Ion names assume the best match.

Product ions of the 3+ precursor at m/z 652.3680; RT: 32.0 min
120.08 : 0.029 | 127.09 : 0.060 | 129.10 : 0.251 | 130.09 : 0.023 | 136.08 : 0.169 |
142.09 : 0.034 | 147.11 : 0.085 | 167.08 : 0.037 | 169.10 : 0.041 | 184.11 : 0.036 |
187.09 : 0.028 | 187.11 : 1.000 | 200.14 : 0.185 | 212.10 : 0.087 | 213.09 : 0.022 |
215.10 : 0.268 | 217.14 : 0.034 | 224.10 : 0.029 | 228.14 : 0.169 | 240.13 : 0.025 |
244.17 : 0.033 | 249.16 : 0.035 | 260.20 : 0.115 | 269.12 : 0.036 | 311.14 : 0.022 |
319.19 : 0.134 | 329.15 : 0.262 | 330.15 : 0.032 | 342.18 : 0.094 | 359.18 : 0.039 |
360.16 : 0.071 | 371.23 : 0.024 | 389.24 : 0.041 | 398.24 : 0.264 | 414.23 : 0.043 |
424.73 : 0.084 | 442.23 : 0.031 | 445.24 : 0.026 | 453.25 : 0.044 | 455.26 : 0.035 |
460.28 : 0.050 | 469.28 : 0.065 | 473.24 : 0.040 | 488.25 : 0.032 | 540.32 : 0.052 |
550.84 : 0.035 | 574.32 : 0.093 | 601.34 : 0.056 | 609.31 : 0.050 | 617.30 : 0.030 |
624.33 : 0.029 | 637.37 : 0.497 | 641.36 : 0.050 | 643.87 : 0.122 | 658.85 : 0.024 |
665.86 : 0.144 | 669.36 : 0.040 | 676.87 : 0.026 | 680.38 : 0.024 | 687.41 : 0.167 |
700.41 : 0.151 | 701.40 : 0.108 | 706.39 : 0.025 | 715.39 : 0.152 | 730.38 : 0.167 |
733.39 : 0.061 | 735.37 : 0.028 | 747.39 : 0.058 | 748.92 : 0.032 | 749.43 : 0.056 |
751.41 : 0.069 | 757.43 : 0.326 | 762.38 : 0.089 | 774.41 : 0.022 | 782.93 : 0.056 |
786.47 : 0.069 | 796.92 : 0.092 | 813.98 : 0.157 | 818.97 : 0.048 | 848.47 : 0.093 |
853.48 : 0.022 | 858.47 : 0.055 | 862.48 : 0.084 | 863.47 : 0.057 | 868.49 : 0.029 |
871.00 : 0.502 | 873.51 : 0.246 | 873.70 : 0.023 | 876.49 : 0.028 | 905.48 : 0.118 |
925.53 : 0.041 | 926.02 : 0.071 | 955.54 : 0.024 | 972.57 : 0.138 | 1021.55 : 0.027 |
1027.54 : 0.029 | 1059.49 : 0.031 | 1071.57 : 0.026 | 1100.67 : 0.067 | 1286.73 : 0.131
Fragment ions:
ion	m/z
y1	147.11
y2	260.20
y3	389.24
y4	460.28
y5	574.32
y6	687.41
y7	786.47
y8	873.51
y9	972.57
y10	1100.67
y10++	550.84
y12	1286.73
y12++	643.87
y13++	700.41
y14++	757.43
y15++	813.98
y16++	871.00
b2	215.10
b3	329.15
b4	442.23
b6	669.36
y1-H2O	129.10
y1-NH3	130.09
y3-H2O	371.23
y14-NH3++	748.92
y16-NH3++	862.48
b3-H2O	311.14
a2	187.11
a4	414.23
a6	641.36
int. NI-CO	200.14
int. NI	228.14
int. NIN	342.18
int. NINI	455.26
y14-NH3++ isotope	749.43
Likeliest peptide: DVNINIGEKVSVLNAEIK (secure, 99%)
PTMs: none
Calculated monoisotopic mass: 1954.0735 Da
Precursor error: +4.4 ppm
Matched intensity: 55%
Bonds covered: 15 of 17
Protein match: S-layer protein (slp, Q6M088)
Protein positions: 459-476
Taxon: Methanococcus maripaludis
Order not fixed by the main ion series: D1-V2, G7-E8
Likely interfering peptide: KMVEEIKPDFIVYIGPNPAAPGPK (4+), giving y2 244.17, y4 398.24, y5 469.28, b4 488.25, y6 540.32, b5 617.30, y7 637.37, b6 730.38, y8 751.41, y9 848.47, b7 858.47, y10 905.48

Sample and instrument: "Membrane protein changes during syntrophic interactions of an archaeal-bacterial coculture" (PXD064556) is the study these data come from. The study's record names Nitratidesulfovibrio vulgaris str. Hildenborough and Methanococcus maripaludis S2. Sample conditions: treatment: monoculture; material: whole cells; medium: CCMA medium, anaerobic, 37 °C; time: stationary phase. Digestion: trypsin. For these measurements the instrument was Orbitrap Exploris 480 and fragmentation was done by HCD.